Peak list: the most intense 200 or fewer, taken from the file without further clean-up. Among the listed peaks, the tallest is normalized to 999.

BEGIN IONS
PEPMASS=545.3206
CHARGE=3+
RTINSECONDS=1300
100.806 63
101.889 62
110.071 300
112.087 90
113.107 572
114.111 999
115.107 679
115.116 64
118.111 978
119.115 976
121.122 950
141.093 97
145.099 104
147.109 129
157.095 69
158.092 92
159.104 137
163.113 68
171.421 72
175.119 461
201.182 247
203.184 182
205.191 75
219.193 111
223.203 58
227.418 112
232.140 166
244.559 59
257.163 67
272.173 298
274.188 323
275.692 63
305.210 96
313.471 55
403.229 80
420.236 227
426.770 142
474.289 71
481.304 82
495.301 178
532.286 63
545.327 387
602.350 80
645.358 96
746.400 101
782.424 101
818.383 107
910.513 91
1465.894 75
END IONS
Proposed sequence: [iTRAQ8plex]-DK[iTRAQ8plex]HIEEVR (very strong)
Modified residues: an iTRAQ 8-plex tag on the N-terminus and an iTRAQ 8-plex tag on K2
Molecular formula: C57[13C]14H120N20[15N]2O21
Theoretical neutral mass: 1632.9409 Da
Precursor mass error: -0.6 ppm
Explained intensity: 69%
Bond coverage: 6 of 7
Protein's organism: Capra hircus
Neutral mass: 1632.940 Da
Order not shown by the fragments: I4-E5
Interpreted peaks: 175.119 (y1) | 274.188 (y2) | 403.229 (y3) | 645.358 (y5) | 782.424 (y6) | 420.236 (b1) | 426.770 (b2²⁺) | 495.301 (b3²⁺) | 158.092 (y1-NH3) | 257.163 (y2-NH3) | 110.071 (Imm-H) | 112.087 (Imm-R-NH3) | 305.210 (whole tag) | 113.107 (reporter ion) | 114.111 (reporter ion) | 115.107 (reporter ion) | 115.116 (reporter ion) | 118.111 (reporter ion) | 119.115 (reporter ion) | 121.122 (reporter ion)

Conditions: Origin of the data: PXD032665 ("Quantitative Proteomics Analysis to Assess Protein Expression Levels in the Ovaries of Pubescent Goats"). The sample was obtained from Capra hircus. Conditions of this sample: strain: Anhui white goat; material: ovary; itraq mix: prepubertal and pubertal ovaries. The enzyme used for digestion was trypsin. The data come from Q Exactive HF.